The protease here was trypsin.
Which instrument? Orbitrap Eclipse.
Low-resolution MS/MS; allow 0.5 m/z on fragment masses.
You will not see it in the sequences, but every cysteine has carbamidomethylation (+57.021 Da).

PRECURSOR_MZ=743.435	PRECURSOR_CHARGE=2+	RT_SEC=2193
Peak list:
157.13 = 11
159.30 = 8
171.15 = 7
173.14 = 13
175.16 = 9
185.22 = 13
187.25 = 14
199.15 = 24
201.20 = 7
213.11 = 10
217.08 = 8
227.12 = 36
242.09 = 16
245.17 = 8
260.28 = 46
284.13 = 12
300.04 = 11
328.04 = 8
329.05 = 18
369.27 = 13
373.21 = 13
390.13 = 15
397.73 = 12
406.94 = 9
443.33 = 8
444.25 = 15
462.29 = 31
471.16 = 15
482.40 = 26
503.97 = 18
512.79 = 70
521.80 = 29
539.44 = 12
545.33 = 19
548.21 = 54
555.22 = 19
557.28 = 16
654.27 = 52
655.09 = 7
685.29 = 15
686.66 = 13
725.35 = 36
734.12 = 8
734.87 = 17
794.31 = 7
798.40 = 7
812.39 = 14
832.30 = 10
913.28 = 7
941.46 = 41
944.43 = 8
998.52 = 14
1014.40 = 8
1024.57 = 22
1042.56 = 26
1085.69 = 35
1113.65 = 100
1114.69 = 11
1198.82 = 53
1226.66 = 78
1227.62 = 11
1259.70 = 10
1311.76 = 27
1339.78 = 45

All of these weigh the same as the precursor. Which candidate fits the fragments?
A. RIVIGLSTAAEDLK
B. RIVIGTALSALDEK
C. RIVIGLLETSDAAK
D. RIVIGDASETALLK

Option D. How many b and y ions does each candidate match? 7 for A, 6 for B, 4 for C and 20 for D.

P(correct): 99%
Peak annotations: b(11)+ at 1113.65; b(12)+ at 1226.66; b(6)+ at 654.27; y(2)+ at 260.28; b(13)+ at 1339.78; b(9)+ at 941.46; b(7)+ at 725.35; b(10)++ at 521.80; y(13)-H2O+ or a(13)+ at 1311.76; b(10)+ at 1042.56; b(4)+ at 482.40; b(10)-H2O+ at 1024.57; y(5)+ at 545.33; b(11)++ at 557.28; y(2)-H2O+ or a(2)+ at 242.09; y(4)+ at 444.25; b(8)+ at 812.39; y(3)+ at 373.21; b(3)+ at 369.27; b(5)+ at 539.44; b(11)+ 13C at 1114.69; b(12)+ 13C at 1227.62; b(8)++ at 406.94; a(10)+ at 1014.40; b(8)-H2O+ at 794.31; b(6)+ 13C at 655.09